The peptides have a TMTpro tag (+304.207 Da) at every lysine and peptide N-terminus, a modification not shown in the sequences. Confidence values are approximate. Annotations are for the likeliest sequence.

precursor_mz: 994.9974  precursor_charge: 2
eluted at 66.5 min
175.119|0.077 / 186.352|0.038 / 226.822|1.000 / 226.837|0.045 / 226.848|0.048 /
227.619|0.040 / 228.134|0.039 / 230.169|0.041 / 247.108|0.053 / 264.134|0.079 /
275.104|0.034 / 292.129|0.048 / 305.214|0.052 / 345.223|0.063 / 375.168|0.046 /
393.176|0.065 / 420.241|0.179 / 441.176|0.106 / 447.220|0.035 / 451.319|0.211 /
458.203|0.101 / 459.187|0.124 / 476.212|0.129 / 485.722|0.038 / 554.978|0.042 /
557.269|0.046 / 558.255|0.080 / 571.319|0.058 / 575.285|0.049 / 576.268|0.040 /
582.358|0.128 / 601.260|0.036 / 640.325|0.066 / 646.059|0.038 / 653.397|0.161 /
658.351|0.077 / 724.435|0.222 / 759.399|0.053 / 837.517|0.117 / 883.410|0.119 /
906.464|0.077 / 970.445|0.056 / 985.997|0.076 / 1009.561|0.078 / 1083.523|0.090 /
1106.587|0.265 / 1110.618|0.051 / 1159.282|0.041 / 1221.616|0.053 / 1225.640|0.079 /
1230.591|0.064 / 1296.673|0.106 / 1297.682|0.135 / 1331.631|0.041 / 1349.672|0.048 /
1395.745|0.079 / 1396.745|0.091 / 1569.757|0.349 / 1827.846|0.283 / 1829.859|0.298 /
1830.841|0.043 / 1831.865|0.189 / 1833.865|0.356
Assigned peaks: 175.119: y1 | 345.223: y3 | 571.319: y5 | 658.351: y6 | 759.399: y7 | 906.464: y8 | 1106.587: y10 | 1221.616: y11 | 1349.672: y12 | 1569.757: y14 | 420.241: b1 | 640.325: b3 | 883.410: b5 | 970.445: b6 | 1083.523: b7 | 1230.591: b8 | 1331.631: b9 | 985.997: parent-H2O++ | 305.214: tag ion
First choice: N(deam)GYQDSLFTSPEVAR
Confidence: very strong
Molecular formula: C81[13C]7H134N20[15N]2O30
Precursor mass error: -0.5 ppm
Explained intensity: 27%
Cleavages seen: 11 of 14
Measured neutral mass: 1987.980 Da
Stretches of unproven order: G2-Y3, P11-E12, V13-A14

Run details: The peptides come from proteins digested with trypsin. The experiment used Orbitrap Fusion Lumos as its mass spectrometer.